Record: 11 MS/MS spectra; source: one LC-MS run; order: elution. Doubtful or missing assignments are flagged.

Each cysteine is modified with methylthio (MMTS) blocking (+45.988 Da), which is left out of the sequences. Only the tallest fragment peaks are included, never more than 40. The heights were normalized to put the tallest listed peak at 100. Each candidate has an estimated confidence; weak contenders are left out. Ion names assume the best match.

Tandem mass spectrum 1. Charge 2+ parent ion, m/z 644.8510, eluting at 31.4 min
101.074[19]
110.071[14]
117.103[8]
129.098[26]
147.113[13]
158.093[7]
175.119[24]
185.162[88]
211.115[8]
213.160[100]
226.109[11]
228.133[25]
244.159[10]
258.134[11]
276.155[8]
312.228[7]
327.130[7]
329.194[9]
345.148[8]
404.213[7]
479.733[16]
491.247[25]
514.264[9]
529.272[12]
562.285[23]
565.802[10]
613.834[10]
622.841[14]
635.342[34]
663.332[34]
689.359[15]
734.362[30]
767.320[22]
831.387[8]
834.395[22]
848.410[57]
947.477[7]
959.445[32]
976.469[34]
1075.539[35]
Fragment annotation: 147.113 [y1+ +K]; 276.155 [y2+ +E]; 404.213 [y3+ +Q]; 491.247 [y4+ +S]; 562.285 [y5+ +A]; 663.332 [y6+ +T]; 734.362 [y7+ +A]; 848.410 [y8+ +N]; 976.469 [y9+ +Q]; 1075.539 [y10+ +V]; 213.160 [b2+ +VL]; 312.228 [b3+ +V]; 831.387 [y8-NH3+]; 959.445 [y9-NH3+]; 479.733 [y9-H2O++]; 529.272 [y10-H2O++]; 185.162 [a2+]; 635.342 [parent-H2O++]; 228.133 [internal-VQ]
ID: VLVQNATASQEK via the M+1 peak, secure, 99%
Formula: C54H94N16O20

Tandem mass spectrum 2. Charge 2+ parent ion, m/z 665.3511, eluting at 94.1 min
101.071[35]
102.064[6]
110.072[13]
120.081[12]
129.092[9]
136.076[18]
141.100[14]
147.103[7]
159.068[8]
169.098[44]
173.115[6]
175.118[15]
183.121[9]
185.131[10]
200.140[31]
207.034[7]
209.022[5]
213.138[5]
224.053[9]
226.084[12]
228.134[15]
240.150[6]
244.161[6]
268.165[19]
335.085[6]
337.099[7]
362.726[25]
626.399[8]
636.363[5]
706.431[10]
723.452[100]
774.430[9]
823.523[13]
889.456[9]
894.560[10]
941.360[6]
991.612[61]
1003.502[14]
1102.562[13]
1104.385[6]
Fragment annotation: 175.118 [y1+ +R]; 774.430 [y7+]; 889.456 [y8+ +N[+0.9840]]; 1003.502 [y9+ +N]; 1102.562 [y10+ +V]; 228.134 [b2+ +NI]; 200.140 [a2+]
ID: NIVNN[+0.9840]ANLIGMR, probable, 85%; alternatively another sequence or form, outside chance, 15%
Formula: C55H96N18O18S

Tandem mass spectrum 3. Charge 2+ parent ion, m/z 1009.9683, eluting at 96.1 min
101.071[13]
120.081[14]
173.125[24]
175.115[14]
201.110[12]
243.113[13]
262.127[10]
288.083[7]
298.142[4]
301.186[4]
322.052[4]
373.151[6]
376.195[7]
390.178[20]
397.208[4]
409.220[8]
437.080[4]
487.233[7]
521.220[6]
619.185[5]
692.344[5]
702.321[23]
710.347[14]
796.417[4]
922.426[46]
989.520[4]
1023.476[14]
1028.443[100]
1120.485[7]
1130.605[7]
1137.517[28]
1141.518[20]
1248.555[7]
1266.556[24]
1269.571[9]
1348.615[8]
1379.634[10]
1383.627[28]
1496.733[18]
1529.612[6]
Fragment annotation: 376.195 [y3+ +SNR]; 702.321 [y5+ +YY]; 1028.443 [y8+ +PND]; 1141.518 [y9+ +I]; 1383.627 [y11+ +NQ]; 390.178 [b3+ +FNQ]; 521.220 [b4+ +M]; 373.151 [b3-NH3+]; 487.233 [internal-NQML]; 101.071 [Q immonium]; 120.081 [F immonium]
ID: FNQMLNQIPNDYYSNR via the M+2 peak, secure, 99%
Formula: C88H129N25O28S

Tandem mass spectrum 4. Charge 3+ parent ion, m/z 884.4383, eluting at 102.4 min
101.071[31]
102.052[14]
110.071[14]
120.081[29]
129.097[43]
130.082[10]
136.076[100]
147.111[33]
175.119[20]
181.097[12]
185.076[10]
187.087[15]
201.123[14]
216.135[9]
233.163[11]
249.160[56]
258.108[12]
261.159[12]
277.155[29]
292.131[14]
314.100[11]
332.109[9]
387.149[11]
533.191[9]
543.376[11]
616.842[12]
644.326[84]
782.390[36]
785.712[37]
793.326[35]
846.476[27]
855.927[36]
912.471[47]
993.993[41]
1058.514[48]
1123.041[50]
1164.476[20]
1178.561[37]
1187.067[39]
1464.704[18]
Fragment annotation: 147.111 [y1+ +K]; 1464.704 [y12+]; 782.390 [y13++ +V]; 855.927 [y14++ +F]; 912.471 [y15++ +L]; 993.993 [y16++ +Y]; 1058.514 [y17++ +E]; 1123.041 [y18++ +E]; 1187.067 [y19++ +Q]; 277.155 [b2+ +LY]; 1178.561 [y19-NH3++]; 249.160 [a2+]; 201.123 [internal-IS]; 233.163 [internal-LF-CO]; 258.108 [internal-QE]; 261.159 [internal-LF]; 387.149 [internal-QEE]; 101.071 [Q immonium]; 120.081 [F immonium]; 136.076 [Y immonium]
ID: LYQEEYLFVSTEEEREEISKK via the M+2 peak, probable, 90%
Formula: C118H181N27O42

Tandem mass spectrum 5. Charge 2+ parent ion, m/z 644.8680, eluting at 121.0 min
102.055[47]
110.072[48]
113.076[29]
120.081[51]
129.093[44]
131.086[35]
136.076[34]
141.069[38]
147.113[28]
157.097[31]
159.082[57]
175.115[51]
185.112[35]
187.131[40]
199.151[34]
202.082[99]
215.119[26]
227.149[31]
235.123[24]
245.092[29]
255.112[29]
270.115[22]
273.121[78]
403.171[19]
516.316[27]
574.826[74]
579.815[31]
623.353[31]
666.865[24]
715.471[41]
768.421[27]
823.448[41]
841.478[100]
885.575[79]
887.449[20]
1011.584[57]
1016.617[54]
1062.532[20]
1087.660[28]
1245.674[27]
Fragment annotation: 147.113 [y1+ +K]; 715.471 [y6+]; 885.575 [y8+ +GI]; 1016.617 [y9+ +M]; 1087.660 [y10+ +A]; 202.082 [b2+ +NS]; 273.121 [b3+ +A]; 255.112 [b3-H2O+]
ID: NSAMGITQILLK, probable, 90%
Formula: C56H101N15O17S

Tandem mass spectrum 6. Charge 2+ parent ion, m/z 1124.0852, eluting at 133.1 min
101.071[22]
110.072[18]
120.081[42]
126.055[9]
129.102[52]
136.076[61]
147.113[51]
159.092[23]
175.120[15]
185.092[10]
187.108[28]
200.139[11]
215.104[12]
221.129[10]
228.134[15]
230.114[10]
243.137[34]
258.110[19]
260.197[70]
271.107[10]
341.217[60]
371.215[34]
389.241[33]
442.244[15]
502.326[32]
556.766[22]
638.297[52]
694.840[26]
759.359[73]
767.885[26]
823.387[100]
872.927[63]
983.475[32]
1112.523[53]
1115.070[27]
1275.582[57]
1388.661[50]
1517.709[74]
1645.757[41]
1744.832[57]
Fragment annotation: 147.113 [y1+ +K]; 260.197 [y2+ +L]; 389.241 [y3+ +E]; 502.326 [y4+ +L]; 442.244 [b4+]; 983.475 [b9+]; 1112.523 [b10+ +E]; 556.766 [b10++]; 1275.582 [b11+ +Y]; 638.297 [b11++]; 1388.661 [b12+ +L]; 694.840 [b12++]; 1517.709 [b13+ +E]; 759.359 [b13++]; 1645.757 [b14+ +Q]; 823.387 [b14++]; 1744.832 [b15+ +V]; 872.927 [b15++]; 129.102 [a2+]; 1115.070 [parent-NH3++]; 200.139 [internal-QV-CO]; 228.134 [internal-QV]; 230.114 [internal-EQ-CO]; 258.110 [internal-EQ]; 341.217 [internal-QVL]; 101.071 [Q immonium]; 136.076 [Y immonium]
ID: VGERPISEDEYLEQVLELK via the M+1 peak, secure, 99%
Formula: C99H160N24O35

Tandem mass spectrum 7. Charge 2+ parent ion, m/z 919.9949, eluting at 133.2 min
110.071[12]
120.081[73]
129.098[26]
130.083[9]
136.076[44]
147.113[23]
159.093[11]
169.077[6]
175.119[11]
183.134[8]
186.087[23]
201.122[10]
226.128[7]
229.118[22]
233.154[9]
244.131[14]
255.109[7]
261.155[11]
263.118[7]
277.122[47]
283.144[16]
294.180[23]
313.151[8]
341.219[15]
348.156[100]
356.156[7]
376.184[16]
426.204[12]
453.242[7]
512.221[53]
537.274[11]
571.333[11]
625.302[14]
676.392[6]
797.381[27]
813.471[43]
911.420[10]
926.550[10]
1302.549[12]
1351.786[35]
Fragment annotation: 147.113 [y1+ +K]; 813.471 [y7+]; 926.550 [y8+ +L]; 1351.786 [y12+]; 676.392 [y12++]; 186.087 [b2+ +NA]; 244.131 [y2-H2O+]; 255.109 [b3-H2O+]; 356.156 [b4-H2O+]; 313.151 [internal-TNP]
ID: NASTNPSQLLPLELVDK, probable, 90%
Formula: C80H135N21O28

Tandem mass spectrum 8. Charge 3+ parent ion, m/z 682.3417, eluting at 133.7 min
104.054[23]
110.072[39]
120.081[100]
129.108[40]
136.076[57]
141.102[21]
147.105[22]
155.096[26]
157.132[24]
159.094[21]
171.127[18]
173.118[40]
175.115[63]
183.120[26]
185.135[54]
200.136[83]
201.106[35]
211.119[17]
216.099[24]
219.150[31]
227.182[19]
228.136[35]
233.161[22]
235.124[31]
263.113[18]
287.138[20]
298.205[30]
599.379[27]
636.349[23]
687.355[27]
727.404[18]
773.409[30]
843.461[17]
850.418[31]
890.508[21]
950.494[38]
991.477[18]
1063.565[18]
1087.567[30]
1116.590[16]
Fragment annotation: 636.349 [y5+]; 773.409 [y6+ +H]; 1087.567 [y9+ +SNL]; 228.136 [b2+ +NL]; 200.136 [a2+]; 104.054 [M immonium]; 110.072 [H immonium]; 136.076 [Y immonium]
ID: NLSQAMAELSNLHAYNLR, uncertain, 60%; alternatively another sequence or form, uncertain, 40%

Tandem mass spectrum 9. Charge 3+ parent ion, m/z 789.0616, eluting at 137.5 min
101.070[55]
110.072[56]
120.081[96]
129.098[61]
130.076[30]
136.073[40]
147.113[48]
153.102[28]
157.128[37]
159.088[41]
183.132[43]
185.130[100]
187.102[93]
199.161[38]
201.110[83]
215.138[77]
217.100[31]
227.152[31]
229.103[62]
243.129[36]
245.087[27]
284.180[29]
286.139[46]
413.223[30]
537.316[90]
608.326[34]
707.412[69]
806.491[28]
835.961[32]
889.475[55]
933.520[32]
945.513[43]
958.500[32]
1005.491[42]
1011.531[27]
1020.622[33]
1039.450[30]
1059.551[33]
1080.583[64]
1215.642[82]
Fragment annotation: 147.113 [y1+ +K]; 1215.642 [y11+]; 608.326 [y11++]; 286.139 [b3+ +GEV]; 101.070 [Q immonium]
ID: GEVLCTVTTAQPLDEASLTELK via the M+1 peak, uncertain, 60%; alternatively another sequence or form, uncertain, 40%

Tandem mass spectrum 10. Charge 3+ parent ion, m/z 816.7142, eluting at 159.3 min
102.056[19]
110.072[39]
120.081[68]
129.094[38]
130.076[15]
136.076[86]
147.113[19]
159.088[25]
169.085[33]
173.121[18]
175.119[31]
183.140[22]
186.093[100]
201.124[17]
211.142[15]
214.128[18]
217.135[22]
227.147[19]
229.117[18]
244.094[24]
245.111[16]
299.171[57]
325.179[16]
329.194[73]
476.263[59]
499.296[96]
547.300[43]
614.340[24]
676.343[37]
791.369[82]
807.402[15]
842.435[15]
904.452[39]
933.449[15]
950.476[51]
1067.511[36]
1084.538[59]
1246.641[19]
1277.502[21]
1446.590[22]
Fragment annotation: 175.119 [y1+ +R]; 329.194 [y3+ +PG]; 476.263 [y4+ +F]; 547.300 [y5+ +A]; 676.343 [y6+ +E]; 791.369 [y7+ +D]; 904.452 [y8+ +L]; 1067.511 [y9+ +Y]; 299.171 [b3+ +GQL]; 214.128 [y2-H2O+]; 201.124 [internal-LD-CO]; 211.142 [internal-PI]; 229.117 [internal-LD]; 102.056 [E immonium]; 120.081 [F immonium]; 136.076 [Y immonium]
ID: GQLIYESPITCEYLDEAFPGR via the M+1 peak, secure, 99%
Formula: C109H163N25O35S2

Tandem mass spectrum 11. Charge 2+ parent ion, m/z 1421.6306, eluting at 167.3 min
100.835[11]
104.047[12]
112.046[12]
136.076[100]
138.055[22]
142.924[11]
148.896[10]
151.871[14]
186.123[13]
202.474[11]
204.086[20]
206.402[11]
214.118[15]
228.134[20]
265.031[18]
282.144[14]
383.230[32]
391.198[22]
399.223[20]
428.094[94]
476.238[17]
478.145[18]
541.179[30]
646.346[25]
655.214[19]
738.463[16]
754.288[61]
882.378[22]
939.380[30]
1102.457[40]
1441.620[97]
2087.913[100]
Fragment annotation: 476.238 [y4+]; 646.346 [y6+ +GL]; 882.378 [y8+ +SC]; 939.380 [y9+ +G]; 1102.457 [y10+ +Y]; 1441.620 [y13+ +PLE]; 265.031 [b2+ +CD]; 428.094 [b3+ +Y]; 541.179 [b4+ +I]; 655.214 [b5+ +N]; 754.288 [b6+ +V]; 186.123 [internal-NV-CO]; 214.118 [internal-NV]; 228.134 [internal-IN]; 391.198 [internal-YIN]; 399.223 [internal-VPTT]; 136.076 [Y immonium]
ID: CDYINVPTTVFTPLEYGSCGLAEEK via the M+1 peak, probable, 90%
Formula: C124H189N27O41S4

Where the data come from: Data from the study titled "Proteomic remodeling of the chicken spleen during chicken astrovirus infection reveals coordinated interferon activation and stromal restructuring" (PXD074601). Taxon: Gallus gallus. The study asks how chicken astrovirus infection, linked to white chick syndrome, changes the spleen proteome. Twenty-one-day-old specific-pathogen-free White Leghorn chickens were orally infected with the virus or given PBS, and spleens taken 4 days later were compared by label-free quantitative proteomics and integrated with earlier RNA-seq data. The sample: strain: specific-pathogen-free White Leghorn; material: spleen; time: 4 days post-infection. Enzymatic digestion was performed using trypsin. Data acquired on Q Exactive.